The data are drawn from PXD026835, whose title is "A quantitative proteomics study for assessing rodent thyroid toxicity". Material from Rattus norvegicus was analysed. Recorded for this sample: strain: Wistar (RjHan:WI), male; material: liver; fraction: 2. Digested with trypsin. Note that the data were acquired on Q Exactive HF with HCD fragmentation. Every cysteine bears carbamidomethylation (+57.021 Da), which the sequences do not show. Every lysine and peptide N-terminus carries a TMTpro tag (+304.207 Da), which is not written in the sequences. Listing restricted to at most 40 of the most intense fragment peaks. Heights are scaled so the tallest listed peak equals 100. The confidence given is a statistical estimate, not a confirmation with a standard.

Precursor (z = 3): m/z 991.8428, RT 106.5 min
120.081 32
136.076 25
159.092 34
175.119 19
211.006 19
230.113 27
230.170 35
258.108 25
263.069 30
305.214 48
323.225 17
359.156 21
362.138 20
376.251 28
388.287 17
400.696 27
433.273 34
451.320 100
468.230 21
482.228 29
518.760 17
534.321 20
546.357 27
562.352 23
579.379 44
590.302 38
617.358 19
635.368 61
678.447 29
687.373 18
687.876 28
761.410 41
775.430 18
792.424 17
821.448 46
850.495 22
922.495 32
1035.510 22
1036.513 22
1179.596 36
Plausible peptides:
#1 AGTTWTQEIVDM(ox)IQNDGDVQK [99%]
Calculated monoisotopic mass: 2972.5046 Da
Cleavages seen: 11 of 20
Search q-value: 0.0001
Measured neutral mass: 2972.507 Da
Ion assignments: {"451.320": "y1", "635.368": "b4", "305.214": "tag ion", "821.448": "b5", "579.379": "y2", "1179.596": "b8", "433.273": "b2", "159.092": "Imm-W", "922.495": "b6", "263.069": "internal DM(ox)", "678.447": "y3", "376.251": "b1", "230.113": "internal TQ", "258.108": "internal QE", "562.352": "y2-NH3", "850.495": "y5", "359.156": "internal TQE", "534.321": "b3", "362.138": "internal VDM(ox)", "617.358": "b4-H2O"}